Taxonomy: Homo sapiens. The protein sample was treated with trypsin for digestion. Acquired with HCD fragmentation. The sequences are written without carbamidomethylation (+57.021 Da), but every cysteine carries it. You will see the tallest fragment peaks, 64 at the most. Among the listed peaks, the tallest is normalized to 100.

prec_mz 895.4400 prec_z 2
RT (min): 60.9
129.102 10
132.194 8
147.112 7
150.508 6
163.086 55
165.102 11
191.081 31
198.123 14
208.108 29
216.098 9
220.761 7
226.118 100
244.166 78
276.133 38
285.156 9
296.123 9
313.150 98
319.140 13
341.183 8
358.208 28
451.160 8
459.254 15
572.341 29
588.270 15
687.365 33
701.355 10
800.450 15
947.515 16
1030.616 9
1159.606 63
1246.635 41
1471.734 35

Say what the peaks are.
y1-18 129.102
y1 147.112
a1 163.086
b1 191.081
int QP-28 198.123
int QS 216.098
int QP 226.118
y2 244.166
int PQS 313.150
b2 319.140
y3-17 341.183
y3 358.208
y4 459.254
y5 572.341
int PDFLD 588.270
y6 687.365
y7 800.450
y8 947.515
y10 1159.606
y11 1246.635
y13 1471.734

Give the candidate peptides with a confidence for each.
(+43.01)-FQPQSPDFLDITNPK, high, 99%

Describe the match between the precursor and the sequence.
The expected m/z is 895.4414, making the error -1.6 ppm.